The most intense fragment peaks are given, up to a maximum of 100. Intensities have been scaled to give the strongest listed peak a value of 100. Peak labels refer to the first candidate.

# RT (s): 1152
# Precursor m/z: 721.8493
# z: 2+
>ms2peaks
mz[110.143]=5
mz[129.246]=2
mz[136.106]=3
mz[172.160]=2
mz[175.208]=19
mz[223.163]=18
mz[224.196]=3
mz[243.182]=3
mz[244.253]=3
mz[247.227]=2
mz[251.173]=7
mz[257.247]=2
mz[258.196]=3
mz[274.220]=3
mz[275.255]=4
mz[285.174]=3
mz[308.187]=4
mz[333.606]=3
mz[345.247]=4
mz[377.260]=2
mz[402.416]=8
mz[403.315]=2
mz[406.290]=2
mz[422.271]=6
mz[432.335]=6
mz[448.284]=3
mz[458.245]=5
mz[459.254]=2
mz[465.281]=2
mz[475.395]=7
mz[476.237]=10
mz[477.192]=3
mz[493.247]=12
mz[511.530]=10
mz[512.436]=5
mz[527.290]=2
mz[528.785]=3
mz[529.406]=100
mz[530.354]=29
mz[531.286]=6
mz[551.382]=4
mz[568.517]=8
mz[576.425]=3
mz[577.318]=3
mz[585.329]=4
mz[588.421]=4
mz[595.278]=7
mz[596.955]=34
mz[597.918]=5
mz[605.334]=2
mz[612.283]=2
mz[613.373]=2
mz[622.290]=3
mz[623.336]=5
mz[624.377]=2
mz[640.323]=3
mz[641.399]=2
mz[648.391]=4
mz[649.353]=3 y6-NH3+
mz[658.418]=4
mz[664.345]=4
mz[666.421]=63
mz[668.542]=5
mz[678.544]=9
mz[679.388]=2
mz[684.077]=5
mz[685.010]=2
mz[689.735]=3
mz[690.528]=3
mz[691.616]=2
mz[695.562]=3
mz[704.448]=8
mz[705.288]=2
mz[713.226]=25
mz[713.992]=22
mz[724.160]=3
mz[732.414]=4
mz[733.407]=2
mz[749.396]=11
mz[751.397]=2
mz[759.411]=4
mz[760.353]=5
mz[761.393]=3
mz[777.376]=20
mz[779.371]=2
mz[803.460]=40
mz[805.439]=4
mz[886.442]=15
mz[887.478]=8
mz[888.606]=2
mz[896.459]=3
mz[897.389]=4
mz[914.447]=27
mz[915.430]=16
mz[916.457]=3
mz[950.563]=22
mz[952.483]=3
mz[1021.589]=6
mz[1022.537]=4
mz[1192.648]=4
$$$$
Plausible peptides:
* SYGNAFHHPSAVR (0.60)
* another sequence or form (0.40)
Observed mass: 1441.684 Da

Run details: Experimental condition: run type: standard. The method of fragmentation was HCD. No biological sample was used; the peptides were synthesised.